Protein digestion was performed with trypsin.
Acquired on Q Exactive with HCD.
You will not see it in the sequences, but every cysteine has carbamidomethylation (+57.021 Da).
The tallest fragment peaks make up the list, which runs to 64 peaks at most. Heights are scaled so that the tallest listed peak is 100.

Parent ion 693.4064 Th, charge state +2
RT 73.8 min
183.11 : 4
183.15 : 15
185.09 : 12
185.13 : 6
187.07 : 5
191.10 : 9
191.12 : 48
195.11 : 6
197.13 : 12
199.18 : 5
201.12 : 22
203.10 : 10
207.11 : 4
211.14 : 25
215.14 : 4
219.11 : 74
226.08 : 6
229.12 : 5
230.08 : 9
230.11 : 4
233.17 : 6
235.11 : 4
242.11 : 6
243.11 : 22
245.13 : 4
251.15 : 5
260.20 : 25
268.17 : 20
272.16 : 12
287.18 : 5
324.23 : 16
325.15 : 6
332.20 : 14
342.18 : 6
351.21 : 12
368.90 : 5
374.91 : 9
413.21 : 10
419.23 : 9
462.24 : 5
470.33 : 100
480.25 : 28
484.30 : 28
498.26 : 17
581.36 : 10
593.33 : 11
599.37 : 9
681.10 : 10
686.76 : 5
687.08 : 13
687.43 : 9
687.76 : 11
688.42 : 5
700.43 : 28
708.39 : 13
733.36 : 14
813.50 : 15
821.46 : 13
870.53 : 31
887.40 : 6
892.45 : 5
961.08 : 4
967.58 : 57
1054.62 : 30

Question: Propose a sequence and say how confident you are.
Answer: FAISPGLTEPLLK (almost certain, 99%)

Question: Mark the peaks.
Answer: 260.20 y2 +LK | 470.33 y4 +PL | 599.37 y5 +E | 700.43 y6 +T | 813.50 y7 +L | 870.53 y8 +G | 967.58 y9 +P | 484.30 y9++ | 1054.62 y10 +S | 219.11 b2 +FA | 332.20 b3 +I | 419.23 b4 +S | 191.12 a2 | 183.11 IS-H2O internal | 183.15 PL-CO internal | 185.09 SP internal | 185.13 AI internal | 197.13 LT-H2O internal | 201.12 IS internal | 211.14 PL internal | 215.14 LT internal | 242.11 SPG internal | 268.17 PGL internal | 272.16 AIS internal | 324.23 PLL internal | 498.26 PGLTE internal

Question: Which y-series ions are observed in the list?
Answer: y2, y4, y5, y6, y7, y8, y9 and y10.